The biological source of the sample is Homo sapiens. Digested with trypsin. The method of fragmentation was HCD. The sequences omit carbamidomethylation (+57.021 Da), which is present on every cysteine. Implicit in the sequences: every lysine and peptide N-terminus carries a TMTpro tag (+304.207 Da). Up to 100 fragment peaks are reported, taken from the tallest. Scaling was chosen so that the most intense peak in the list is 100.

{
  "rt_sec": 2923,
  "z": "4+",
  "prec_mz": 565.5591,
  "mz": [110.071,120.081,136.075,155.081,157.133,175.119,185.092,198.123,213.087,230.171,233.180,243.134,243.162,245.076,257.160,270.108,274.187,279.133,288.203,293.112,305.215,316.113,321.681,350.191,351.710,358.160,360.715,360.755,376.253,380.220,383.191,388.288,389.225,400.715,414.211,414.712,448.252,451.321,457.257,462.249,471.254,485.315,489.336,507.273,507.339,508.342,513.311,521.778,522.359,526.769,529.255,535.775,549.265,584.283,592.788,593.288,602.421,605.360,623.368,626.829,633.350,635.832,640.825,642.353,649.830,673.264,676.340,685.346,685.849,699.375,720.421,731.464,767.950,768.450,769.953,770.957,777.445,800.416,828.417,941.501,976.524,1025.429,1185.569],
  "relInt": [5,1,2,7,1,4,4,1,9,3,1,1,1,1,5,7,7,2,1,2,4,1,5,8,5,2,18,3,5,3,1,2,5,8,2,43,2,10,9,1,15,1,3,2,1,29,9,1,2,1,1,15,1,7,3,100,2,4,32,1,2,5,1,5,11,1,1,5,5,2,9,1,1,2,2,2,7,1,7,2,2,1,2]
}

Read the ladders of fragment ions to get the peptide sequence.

The uncharged mass of the precursor at m/z 565.5591 (4+) is 2258.207 Da.

y ions read from the C-terminal end; the starting point is water plus a proton (19.018):
y1 451.321: +432.303 = K(+304.21)
y2 508.342: +57.021 = G
y3 623.368: +115.026 = D
y4 720.421: +97.053 = P
y5 777.445: +57.024 = G
Interval from the last y ion to the full peptide (MH+): 1481.77 = a stretch that the mass alone does not identify

From the N-terminus, the b series, with one proton (1.007) as its origin:
b1 376.253: +375.246 = A with the terminal +304.21
b2 513.311: +137.058 = H
b3 642.353: +129.042 = E
b4 699.375: +57.022 = G
b5 828.417: +129.042 = E
b6 941.501: +113.084 = L/I
b8 1185.569: +244.068 = a gap that fits D + E (order open)

b 1185.569 plus y 777.445 differs from the neutral mass plus two protons by 297.21 = a stretch that the mass alone does not identify

Putting the steps together: AHEGEL{244.068}{297.21}GPDGK. This is not a full sequence. Mass does not tell L from I, so L stands for either.

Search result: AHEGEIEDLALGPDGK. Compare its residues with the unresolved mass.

ED weighs 244.070, for the gap of 244.068.
LAL weighs 297.205, for the gap of 297.21.
Calculated mass 2258.204 Da; observed 2258.207 Da.

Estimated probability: 0.99
Marked peaks:
- 110.071: imm(H)
- 155.081: GP internal
- 185.092: PD-CO internal
- 213.087: PD internal
- 243.134: EI internal
- 245.076: ED internal
- 257.160: b2^2
- 270.108: GPD internal
- 305.215: whole tag
- 316.113: EGE internal
- 321.681: b3^2
- 350.191: b4^2
- 351.710: y4-H2O^2
- 358.160: IED internal
- 360.715: y4^2
- 376.253: b1
- 380.220: y5-H2O^2
- 383.191: LGPD internal
- 389.225: y5^2
- 414.712: b5^2
- 451.321: y1
- 462.249: b6-H2O^2
- 471.254: b6^2
- 485.315: a2
- 508.342: y2
- 513.311: b2
- 526.769: b7-H2O^2
- 535.775: b7^2
- 584.283: b8-H2O^2
- 593.288: b8^2
- 605.360: y3-H2O
- 623.368: y3
- 640.825: b9-H2O^2
- 642.353: b3
- 649.830: b9^2
- 676.340: b10-H2O^2
- 685.346: b10^2
- 685.849: b10^2 13C
- 699.375: b4
- 720.421: y4
- 777.445: y5
- 828.417: b5
- 941.501: b6
- 1185.569: b8